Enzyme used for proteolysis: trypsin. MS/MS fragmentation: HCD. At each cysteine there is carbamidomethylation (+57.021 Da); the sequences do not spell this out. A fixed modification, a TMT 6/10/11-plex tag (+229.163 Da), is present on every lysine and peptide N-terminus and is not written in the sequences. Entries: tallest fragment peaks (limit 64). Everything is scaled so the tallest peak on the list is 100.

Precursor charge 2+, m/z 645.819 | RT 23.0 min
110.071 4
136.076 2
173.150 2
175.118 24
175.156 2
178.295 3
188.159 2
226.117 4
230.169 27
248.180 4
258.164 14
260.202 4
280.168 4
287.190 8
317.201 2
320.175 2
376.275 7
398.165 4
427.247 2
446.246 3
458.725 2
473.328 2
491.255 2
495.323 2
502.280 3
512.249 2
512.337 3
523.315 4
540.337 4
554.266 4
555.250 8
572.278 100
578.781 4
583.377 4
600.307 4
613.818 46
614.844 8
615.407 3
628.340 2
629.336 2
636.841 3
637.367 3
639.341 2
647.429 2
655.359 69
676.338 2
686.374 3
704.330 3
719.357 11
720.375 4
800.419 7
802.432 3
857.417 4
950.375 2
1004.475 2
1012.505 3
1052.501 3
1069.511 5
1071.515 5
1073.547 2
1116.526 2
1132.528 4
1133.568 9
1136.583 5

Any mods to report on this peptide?
Yes, list oxidation on M2.

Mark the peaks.
ion	m/z
y1+	175.118
y5+	572.278
y8+	857.417
b1+	287.190
b3+	491.255
b5+	719.357
b9+	1116.526
y5-H2O+	554.266
y5-NH3+	555.250
b3-CH4SO+	427.247
b4-CH4SO+	540.337
b5-CH4SO+	655.359
precursor-CH4SO++	613.818
internal DPQG	398.165
intact tag	230.169

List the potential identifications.
GM(+15.99)GLDPQGDR
Confidence: 0.90

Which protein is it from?
DENN domain-containing protein 11 (DENND11, A4D1U4, Homo sapiens), residues 422 to 431 (shared; other genes: 1).